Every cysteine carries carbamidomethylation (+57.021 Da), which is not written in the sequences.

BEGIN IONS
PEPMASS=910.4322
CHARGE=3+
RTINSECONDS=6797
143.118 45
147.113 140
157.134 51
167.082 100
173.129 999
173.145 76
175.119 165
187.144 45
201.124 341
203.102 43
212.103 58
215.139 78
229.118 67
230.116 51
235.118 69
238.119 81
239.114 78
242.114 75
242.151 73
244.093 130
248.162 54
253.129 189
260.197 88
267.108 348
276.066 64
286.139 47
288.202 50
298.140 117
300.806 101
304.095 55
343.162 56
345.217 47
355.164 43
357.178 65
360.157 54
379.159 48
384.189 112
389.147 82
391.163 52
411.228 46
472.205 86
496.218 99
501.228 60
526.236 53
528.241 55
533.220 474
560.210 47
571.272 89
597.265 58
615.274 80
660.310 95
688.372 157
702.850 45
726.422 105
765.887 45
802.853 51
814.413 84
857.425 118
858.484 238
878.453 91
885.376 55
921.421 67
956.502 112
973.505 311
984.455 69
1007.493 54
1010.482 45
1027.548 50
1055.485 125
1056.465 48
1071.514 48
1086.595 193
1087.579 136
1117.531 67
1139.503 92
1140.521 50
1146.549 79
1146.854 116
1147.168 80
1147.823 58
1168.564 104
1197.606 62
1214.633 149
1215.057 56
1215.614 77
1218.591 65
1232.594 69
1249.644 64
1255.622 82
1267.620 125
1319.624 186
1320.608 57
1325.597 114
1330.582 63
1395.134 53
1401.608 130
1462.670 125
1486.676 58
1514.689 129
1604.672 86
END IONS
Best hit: HETQPYEVALVHWENEELNYTK
Conf.: 99%
PTMs: none | Monoisotopic mass: 2728.2769 Da | Share of listed intensity explained: 18% | Protein: DUF155 domain-containing protein (Rmnd1, Q1W176) | Protein positions: 255-276 | Taxon: Rattus norvegicus | Observed mass: 2728.275 Da
Annotation:
mz,ion
147.113,y1
239.114,a2
248.162,y2
267.108,b2
411.228,y3
496.218,b4
528.241,b9^2+
702.850,b12^2+
885.376,b7
984.455,b8
1010.482,y8
1055.485,b9
1117.531,y18^2+
1139.503,y9
1168.564,b10
1249.644,b11-H2O
1267.620,b11
1325.597,y10
1462.670,y11

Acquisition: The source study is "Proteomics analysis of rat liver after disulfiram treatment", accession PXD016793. Sample: Rattus norvegicus. Enzyme: trypsin. Precursors were fragmented using HCD; instrument: Q Exactive.